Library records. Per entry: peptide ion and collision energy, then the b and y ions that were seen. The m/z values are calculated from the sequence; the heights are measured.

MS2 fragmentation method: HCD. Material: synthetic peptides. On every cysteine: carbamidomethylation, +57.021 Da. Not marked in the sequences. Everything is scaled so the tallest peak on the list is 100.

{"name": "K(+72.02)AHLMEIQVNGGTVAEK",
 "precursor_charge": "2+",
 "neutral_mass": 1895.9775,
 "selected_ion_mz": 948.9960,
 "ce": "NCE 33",
 "moz": [409.219,782.387,1375.689,1023.529,895.471,522.303,347.193,1122.598,775.394,1488.773,1244.648,653.344,661.352,813.419,874.463,147.113,1115.605,1002.521,512.268,446.261,276.155,604.330,272.160,1236.641,1350.683,547.309,647.335,1451.731,1293.662,561.802,675.845,1550.800,1625.832,726.369,848.938,1621.837,618.824],
 "intensity": [100,53,51,45,41,41,34,32,31,27,27,26,23,22,22,21,21,20,15,15,13,10,9,8,8,7,7,7,5,5,5,4,4,3,3,2,2],
 "ann": ["b3","b6","y13","b8","b7","b4","y3","b9","y8","y14","y12","b5","y7","y15++","y9","y1","y11","y10","b8++","y4","y2","y6","b2","b10","b12","y5","b11++","b13","b11","b9++","b12++","b14","y15","b13++","y16++","b15","b10++"]}

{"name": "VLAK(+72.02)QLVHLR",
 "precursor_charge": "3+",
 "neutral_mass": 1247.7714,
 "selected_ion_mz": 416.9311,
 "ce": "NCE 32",
 "moz": [765.473,518.817,425.262,524.330,637.414,483.298,575.359,213.160,175.119,288.203,965.589,383.240,484.313,612.372,1036.626,213.135,319.211,284.197,725.456,262.669],
 "intensity": [100,90,70,59,53,50,48,38,33,26,18,11,6,4,4,4,2,2,2,2],
 "ann": ["y6","y8++","y3","y4","y5","y7++","y9++","b2","y1","y2","y7","y6++","b4","b5","y8","y3++","y5++","b3","b6","y4++"]}

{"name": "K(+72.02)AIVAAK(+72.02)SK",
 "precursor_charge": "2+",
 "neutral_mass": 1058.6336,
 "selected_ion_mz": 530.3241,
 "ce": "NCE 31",
 "moz": [272.160,147.113,675.404,576.335,385.245,788.488,234.145,505.298,434.261,859.525,338.205,457.271,826.503,626.387],
 "intensity": [100,95,66,58,45,44,21,20,11,10,5,5,2,2],
 "ann": ["b2","y1","y6","y5","b3","y7","y2","y4","y3","y8","y6++","b8++","b7","b6"]}

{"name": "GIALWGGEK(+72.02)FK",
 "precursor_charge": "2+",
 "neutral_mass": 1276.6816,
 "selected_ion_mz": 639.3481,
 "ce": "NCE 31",
 "moz": [171.113,242.150,923.462,737.383,147.113,1036.546,680.361,494.297,1107.583,294.181,355.234,541.313,623.340,518.777,598.335,554.295,566.295,462.235,784.399,655.356],
 "intensity": [100,99,89,87,18,17,16,16,12,12,8,6,5,4,4,3,2,2,1,1],
 "ann": ["b2","b3","y7","y6","y1","y8","y5","y3","y9","y2","b4","b5","y4","y8++","b6","y9++","b10++","y7++","b8","b7"]}

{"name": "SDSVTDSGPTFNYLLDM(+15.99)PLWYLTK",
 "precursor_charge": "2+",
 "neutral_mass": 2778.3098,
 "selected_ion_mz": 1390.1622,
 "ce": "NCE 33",
 "moz": [920.524,524.308,203.066,710.387,290.098,1295.670,248.160,361.245],
 "intensity": [100,76,40,30,26,23,22,19],
 "ann": ["y7","y4","b2","y5","b3","y10","y2","y3"]}

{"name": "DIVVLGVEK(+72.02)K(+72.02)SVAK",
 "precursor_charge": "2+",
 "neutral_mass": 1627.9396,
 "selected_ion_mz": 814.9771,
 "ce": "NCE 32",
 "moz": [328.187,1089.615,229.118,427.255,1202.699,933.525,404.250,604.366,218.150,1032.594,1301.767,804.483,147.113,601.853,597.361,540.339,317.218,1400.836,696.429,825.472,651.387,1482.841,516.800,1225.704],
 "intensity": [100,69,68,42,33,26,21,14,14,13,12,12,11,8,7,6,4,2,2,1,1,1,1,1],
 "ann": ["b3","y9","b2","b4","y10","y7","y4","y5","y2","y8","y11","y6","y1","y10++","b6","b5","y3","y12","b7","b8","y11++","b13","y8++","b10"]}

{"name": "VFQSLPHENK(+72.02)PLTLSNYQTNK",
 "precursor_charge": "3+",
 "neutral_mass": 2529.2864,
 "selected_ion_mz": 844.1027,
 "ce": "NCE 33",
 "moz": [854.400,1068.532,1278.669,967.484,1252.632,978.495,247.144,362.203,767.368,1181.616,653.325,1052.516,261.156,490.262,375.203,147.113,181.605,1078.553,462.235,626.820,1592.828,1478.785,938.473,929.968,639.838,1142.582,939.491,1721.870,1035.037,1462.769,575.319,675.346,1135.576,809.430],
 "intensity": [100,98,94,59,53,48,43,42,25,24,23,21,20,18,17,16,11,10,9,7,7,7,7,6,5,5,5,5,4,4,4,4,3,3],
 "ann": ["y7","y9","y11","y8","b10","y16++","b2","y3","y6","y10","y5","b9","y2","y4","b3","y1","y3++","y18++","b4","b10++","y13","y12","b8","y15++","y11++","y19++","b16++","y14","y17++","b12","b5","b11++","b19++","b7"]}

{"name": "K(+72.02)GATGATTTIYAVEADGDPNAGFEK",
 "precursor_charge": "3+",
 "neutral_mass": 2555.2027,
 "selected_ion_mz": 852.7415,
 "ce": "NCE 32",
 "moz": [762.378,974.515,569.293,1049.453,1249.533,147.113,1120.491,480.245,934.427,276.155,487.251,551.282,659.336,423.224,329.182,487.761,558.288,1208.616,431.219,258.145,710.323,1348.602,560.749,244.129,604.812,665.325,877.405,1419.639,791.855,430.230,654.346,330.172,1137.579,674.804,1003.471,279.648],
 "intensity": [100,30,29,28,27,24,23,21,18,17,17,17,16,16,15,14,13,12,11,10,9,9,8,8,7,7,7,7,6,4,3,3,3,2,1,1],
 "ann": ["y7","b10","b11++","y10","y12","y1","y11","y4","y9","y2","b5","y5","b7","y3","b3","b10++","b6","b12","b9++","b2","y14++","y13","y11++","b5++","b12++","y6","y8","y14","y15++","b4","b13++","b7++","b11","y13++","b20++","b6++"]}